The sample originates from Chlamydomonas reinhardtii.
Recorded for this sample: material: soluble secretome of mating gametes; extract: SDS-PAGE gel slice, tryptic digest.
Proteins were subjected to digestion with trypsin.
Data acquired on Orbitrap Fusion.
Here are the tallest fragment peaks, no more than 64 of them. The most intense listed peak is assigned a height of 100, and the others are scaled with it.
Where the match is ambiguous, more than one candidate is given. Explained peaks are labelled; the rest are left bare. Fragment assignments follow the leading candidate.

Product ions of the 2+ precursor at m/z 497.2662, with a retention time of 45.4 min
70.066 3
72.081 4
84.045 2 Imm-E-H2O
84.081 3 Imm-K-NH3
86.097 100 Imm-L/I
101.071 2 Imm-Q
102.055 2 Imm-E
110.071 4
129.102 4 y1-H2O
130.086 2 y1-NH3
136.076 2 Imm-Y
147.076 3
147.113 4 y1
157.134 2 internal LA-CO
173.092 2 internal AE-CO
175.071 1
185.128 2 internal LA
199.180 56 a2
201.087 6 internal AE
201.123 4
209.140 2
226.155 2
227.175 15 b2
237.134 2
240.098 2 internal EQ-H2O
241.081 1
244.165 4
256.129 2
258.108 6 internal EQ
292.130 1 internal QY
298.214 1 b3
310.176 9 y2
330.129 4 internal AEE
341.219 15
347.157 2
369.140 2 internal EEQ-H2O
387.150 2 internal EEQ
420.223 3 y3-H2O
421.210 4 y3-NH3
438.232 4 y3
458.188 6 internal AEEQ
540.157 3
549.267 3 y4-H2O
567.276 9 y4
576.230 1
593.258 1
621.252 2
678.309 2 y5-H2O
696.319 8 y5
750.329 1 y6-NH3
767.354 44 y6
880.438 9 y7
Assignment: LLAEEQYK
How sure: almost certain
Chemical formula: C45H72N10O15
Intensity explained: 85%
Measured neutral mass: 992.518 Da